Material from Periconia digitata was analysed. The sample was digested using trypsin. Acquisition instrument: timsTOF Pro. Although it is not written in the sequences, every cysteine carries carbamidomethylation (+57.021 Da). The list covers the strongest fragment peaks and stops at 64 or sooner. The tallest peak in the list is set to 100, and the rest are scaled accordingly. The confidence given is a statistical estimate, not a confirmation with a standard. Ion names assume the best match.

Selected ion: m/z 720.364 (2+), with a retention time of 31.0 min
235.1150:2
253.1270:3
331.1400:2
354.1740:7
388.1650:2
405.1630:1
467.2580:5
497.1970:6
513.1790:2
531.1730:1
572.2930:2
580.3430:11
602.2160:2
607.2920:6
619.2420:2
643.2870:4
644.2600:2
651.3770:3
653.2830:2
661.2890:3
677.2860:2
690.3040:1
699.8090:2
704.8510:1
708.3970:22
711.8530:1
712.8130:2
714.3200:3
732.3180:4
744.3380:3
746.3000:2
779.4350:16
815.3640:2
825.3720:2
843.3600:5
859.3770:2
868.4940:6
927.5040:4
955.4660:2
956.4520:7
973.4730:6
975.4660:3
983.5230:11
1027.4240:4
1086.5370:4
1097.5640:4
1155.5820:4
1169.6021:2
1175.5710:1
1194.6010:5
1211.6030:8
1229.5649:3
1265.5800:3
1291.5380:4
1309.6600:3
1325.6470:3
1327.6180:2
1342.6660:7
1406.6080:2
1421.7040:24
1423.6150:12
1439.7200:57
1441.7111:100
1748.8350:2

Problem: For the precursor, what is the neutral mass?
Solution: Result 1438.713 Da; calc: (m/z − 1.00728) × 2.

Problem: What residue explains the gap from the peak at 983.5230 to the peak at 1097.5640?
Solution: Gap: 114.0410 | Match: asparagine (N) | Residue mass: 114.0429

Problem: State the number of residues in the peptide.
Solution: Number of residues: 15.

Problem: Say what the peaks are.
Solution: 253.1270 is y2 +PH; 354.1740 is y3 +T; 467.2580 is y4 +I; 580.3430 is y5 +I; 651.3770 is y6 +A; 708.3970 is y7 +G; 779.4350 is y8 +A; 983.5230 is y10 +GF; 1097.5640 is y11 +N; 1211.6030 is y13 +GG; 661.2890 is b7; 732.3180 is b8 +A; 973.4730 is b11 +GAI; 235.1150 is y2-H2O; 497.1970 is b6-NH3; 644.2600 is b7-NH3; 714.3200 is b8-H2O; 843.3600 is b10-NH3; 711.8530 is p-NH3 2+; 1439.7200 is p

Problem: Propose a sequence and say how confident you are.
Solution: LDGGNGFAGAIITPH
Assignment confidence: 99%